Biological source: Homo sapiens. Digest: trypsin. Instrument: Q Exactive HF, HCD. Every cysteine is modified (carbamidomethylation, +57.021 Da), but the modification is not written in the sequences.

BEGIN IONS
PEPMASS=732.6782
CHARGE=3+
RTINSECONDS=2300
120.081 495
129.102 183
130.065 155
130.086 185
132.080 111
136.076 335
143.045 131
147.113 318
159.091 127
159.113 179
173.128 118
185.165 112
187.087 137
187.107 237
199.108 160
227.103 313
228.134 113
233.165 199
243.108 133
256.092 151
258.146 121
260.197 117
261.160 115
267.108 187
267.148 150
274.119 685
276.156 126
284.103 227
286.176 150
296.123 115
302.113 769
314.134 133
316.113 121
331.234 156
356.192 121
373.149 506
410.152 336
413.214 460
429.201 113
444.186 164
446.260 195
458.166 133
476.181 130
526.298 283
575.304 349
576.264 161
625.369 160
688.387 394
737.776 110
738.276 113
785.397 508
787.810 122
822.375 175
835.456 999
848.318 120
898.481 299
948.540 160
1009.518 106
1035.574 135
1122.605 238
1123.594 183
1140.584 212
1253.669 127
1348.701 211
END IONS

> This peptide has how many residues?
It has 20 residues.

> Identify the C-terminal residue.
K (lysine).

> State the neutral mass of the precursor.
M = (m/z − 1.00728) × 3 = 2195.013 Da.

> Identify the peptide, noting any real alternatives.
DWAAGTMDPESSIFIEDAIK 99%

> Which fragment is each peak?
Imm-F (120.081), y1-H2O (129.102), y1-NH3 (130.086), y1 (147.113), Imm-W (159.091), int. PE-CO (199.108), int. PE (227.103), int. IF-CO (233.165), y2 (260.197), int. IF (261.160), a2 (274.119), b2-H2O (284.103), int. PES-H2O (296.123), b2 (302.113), int. PES (314.134), int. EDA (316.113), y3 (331.234), b3 (373.149), int. IEDA (429.201), b4 (444.186), y4 (446.260), y5 (575.304), y6 (688.387), y7 (835.456), b8 (848.318), y8 (948.540), y9 (1035.574), y10 (1122.605), y12 (1348.701)

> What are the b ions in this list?
b2, b3, b4 and b8.

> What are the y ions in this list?
y1, y2, y3, y4, y5, y6, y7, y8, y9, y10 and y12.

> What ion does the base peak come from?
What appears at m/z 835.456 is y7, namely the last 7 residues (FIEDAIK), charge 1+.

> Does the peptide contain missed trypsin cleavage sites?
No site was missed.